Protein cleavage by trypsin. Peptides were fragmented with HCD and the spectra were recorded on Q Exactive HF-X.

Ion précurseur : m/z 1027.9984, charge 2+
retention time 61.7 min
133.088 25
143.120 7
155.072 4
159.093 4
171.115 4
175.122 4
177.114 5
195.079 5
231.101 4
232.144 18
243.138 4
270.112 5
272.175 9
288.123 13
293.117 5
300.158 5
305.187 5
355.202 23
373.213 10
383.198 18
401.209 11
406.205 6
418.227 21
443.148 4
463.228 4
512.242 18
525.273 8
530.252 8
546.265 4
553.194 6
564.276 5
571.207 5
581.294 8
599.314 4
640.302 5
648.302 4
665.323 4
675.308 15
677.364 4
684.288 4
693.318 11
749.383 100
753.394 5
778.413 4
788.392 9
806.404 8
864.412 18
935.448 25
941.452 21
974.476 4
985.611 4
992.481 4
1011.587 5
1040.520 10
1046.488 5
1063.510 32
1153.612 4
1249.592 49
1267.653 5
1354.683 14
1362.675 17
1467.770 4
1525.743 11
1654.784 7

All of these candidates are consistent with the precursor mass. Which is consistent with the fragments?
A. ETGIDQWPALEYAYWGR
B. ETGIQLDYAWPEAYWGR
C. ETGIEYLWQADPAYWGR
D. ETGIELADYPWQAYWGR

Best fit: C
A count of matched b and y ions gives 8 for A, 8 for B, 19 for C and 11 for D.

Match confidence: high
Matched peaks: internal-GI-CO = 143.120; imm. W = 159.093; internal-GI = 171.115; y1+ = 175.122; b2+ = 231.101; y2+ = 232.144; internal-IE = 243.138; b3-H2O+ = 270.112; b3+ = 288.123; internal-EY = 293.117; internal-GIE = 300.158; a4+ = 373.213; b4-H2O+ = 383.198; b4+ = 401.209; internal-IEY = 406.205; y3+ = 418.227; internal-GIEY = 463.228; b5-H2O+ = 512.242; b5+ = 530.252; y4+ = 581.294; a6+ = 665.323; b6-H2O+ = 675.308; b6+ = 693.318; y6+ = 749.383; a7+ = 778.413; b7-H2O+ = 788.392; b7+ = 806.404; y7+ = 864.412; y8+ = 935.448; b8-H2O+ = 974.476; b8+ = 992.481; y9-NH3+ = 1046.488; y9+ = 1063.510; y10+ = 1249.592; y11+ = 1362.675; y12+ = 1525.743; y13+ = 1654.784
Likely co-fragmented peptide: EENSQISNLVGMLDGYSAK (2+, m/z 1028.00): y3+ = 305.187; y5+ = 525.273; y6+ = 640.302; y9+ = 941.452; y10+ = 1040.520; y11+ = 1153.612; y12+ = 1267.653; y13+ = 1354.683; y14+ = 1467.770